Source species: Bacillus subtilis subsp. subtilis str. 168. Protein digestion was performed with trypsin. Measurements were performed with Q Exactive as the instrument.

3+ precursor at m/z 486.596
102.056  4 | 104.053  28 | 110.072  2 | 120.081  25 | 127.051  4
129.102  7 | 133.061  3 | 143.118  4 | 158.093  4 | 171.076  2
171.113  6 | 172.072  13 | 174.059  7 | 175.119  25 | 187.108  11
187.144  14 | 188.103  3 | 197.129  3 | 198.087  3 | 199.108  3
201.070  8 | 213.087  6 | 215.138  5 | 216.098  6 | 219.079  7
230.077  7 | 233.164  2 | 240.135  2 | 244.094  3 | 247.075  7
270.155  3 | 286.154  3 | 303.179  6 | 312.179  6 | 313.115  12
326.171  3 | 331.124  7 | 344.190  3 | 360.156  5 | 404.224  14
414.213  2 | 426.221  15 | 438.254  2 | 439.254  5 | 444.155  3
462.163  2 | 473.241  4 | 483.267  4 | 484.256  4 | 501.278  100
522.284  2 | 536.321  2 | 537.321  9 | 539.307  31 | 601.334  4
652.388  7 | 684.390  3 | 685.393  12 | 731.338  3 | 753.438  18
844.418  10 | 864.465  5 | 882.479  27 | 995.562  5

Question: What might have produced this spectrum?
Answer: DQKLPDFIPTAGR - almost certain

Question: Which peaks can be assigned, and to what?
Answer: 120.081 imm(F) | 158.093 y1-NH3 | 175.119 y1 | 216.098 a2 | 244.094 b2 | 286.154 y3-NH3 | 303.179 y3 | 326.171 int. LPD | 344.190 a3 | 360.156 int. PDF | 404.224 y4 | 473.241 int. LPDF | 483.267 y5-H2O | 484.256 y5-NH3 | 501.278 y5 | 844.418 b7

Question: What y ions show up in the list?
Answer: y1, y3, y4 and y5.

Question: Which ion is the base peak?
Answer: m/z 501.278, ion y5, the last 5 residues (PTAGR), charge 1+.